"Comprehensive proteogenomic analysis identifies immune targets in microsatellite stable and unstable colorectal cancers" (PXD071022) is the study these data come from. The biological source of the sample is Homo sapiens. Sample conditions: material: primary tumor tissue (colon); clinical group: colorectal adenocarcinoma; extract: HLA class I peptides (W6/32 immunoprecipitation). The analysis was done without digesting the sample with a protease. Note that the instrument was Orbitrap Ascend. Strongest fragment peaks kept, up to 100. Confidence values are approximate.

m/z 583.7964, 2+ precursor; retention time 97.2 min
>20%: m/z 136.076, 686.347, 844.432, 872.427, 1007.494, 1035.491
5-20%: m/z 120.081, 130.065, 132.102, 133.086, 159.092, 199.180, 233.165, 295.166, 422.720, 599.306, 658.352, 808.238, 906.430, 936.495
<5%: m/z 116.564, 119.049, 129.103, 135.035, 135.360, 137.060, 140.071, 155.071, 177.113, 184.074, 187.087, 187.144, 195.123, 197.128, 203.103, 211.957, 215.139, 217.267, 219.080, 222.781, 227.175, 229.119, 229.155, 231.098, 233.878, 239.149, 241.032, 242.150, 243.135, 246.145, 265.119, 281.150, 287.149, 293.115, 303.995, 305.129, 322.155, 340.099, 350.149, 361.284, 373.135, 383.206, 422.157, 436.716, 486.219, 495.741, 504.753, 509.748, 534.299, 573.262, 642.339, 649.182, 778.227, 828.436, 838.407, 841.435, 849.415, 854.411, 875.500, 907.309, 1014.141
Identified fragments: [(132.10, "y1"), (295.17, "y2"), (936.50, "y7"), (231.10, "b2"), (573.26, "b5"), (686.35, "b6"), (872.43, "b7"), (436.72, "b7^2"), (1035.49, "b8"), (854.41, "b7-H2O"), (203.10, "a2"), (658.35, "a6"), (844.43, "a7"), (1007.49, "a8"), (322.16, "int(WY-CO)"), (350.15, "int(WY)"), (136.08, "Imm-Y"), (159.09, "Imm-W")]
Rank 1: TEERGIWYL
Est. probability: 0.99
Molecular formula: C54H79N13O16
Calculated mass: 1165.5768 Da
Error: +1.3 ppm
Matched intensity: 65%
Bond coverage: 5 of 8
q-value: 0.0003
Source protein: Arylamine N-acetyltransferase 2 (NAT2, P11245)
Protein positions: 153-161
Observed mass: 1165.578 Da
Order not fixed by the main ion series: T1-E2, E3-G5